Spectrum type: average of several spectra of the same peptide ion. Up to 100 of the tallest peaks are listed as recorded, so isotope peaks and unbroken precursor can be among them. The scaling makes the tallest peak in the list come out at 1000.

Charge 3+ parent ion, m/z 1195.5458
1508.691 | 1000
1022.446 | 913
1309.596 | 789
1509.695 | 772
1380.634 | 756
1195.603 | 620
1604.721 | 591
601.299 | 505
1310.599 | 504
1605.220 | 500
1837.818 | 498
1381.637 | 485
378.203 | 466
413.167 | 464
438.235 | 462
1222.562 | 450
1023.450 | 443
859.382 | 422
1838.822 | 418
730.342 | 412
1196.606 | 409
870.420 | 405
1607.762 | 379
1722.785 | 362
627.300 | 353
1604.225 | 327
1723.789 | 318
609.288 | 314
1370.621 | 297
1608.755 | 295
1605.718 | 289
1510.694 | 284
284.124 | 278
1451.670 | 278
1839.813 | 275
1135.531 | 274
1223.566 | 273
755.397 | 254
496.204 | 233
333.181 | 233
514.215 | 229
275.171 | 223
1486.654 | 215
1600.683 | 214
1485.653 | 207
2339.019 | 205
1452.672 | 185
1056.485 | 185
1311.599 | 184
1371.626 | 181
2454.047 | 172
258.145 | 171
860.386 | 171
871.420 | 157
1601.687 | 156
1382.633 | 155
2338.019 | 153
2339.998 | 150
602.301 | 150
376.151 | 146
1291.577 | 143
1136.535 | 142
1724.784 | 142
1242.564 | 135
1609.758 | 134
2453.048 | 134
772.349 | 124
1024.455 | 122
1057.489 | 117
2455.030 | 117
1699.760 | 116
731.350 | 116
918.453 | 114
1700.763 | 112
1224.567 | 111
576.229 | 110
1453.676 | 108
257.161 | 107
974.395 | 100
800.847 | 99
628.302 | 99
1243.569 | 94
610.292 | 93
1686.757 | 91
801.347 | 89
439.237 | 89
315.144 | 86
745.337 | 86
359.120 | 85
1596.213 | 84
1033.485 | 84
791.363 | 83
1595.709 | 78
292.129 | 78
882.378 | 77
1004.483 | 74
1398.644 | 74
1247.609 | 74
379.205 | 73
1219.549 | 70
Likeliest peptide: TLYPDAETIKN[+0.9840]GEWQN[+0.9840]DVGAASSIYEEYYQK
Confidence in the match: near certain, 99%
Intensity explained: 77%
Cleavages seen: 18 of 30
Source protein: Spermidine/putrescine-binding periplasmic protein (potD, P0AFK9)
Stretches of unproven order: T1-Y3, P4-K10, G12-Q15, Q30-K31
Annotated peaks: y13 (1508.691); y7 (1022.446); y10 (1309.596); y13 13C (1509.695); y11 (1380.634); y28²⁺ 13C (1604.721); y4 (601.299); y10 13C (1310.599); y28²⁺ 13C2 (1605.220); y16 (1837.818); y11 13C (1381.637); b3 (378.203); int(PDAE) (413.167); y3 (438.235); y9 (1222.562); y7 13C (1023.450); y6 (859.382); y16 13C (1838.822); y5 (730.342); y14 (1607.762); y15 (1722.785); int(PDAETI) (627.300); y28²⁺ (1604.225); y15 13C (1723.789); y14 13C (1608.755); y28²⁺ 13C3 (1605.718); y13 13C2 (1510.694); int(PDA) (284.124); y12 (1451.670); y16 13C2 (1839.813); y8 (1135.531); y9 13C (1223.566); int(PDAET) (514.215); y2 (275.171); y20 13C (2339.019); y12 13C (1452.672); y10 13C2 (1311.599); y21 13C (2454.047); y2-NH3 (258.145); y6 13C (860.386); y11 13C2 (1382.633); y20 (2338.019); y20 13C2 (2339.998); y4 13C (602.301); int(YPD) (376.151); y10-H2O (1291.577); y8 13C (1136.535); y15 13C2 (1724.784); y14 13C2 (1609.758); y21 (2453.048); b7-H2O (772.349); y7 13C2 (1024.455); y21 13C2 (2455.030); y5 13C (731.350); y9 13C2 (1224.567); y12 13C2 (1453.676); y2-H2O (257.161); int(PDAETI) 13C (628.302); y3 13C (439.237); int(WQ) (315.144); int(QN[+0.9840]D) (359.120); y28-NH3²⁺ 13C (1596.213); y28-NH3²⁺ (1595.709); int(YQ) (292.129); b11 (1247.609); b3 13C (379.205)

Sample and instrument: Sample origin: Escherichia coli. Fragmentation used: HCD.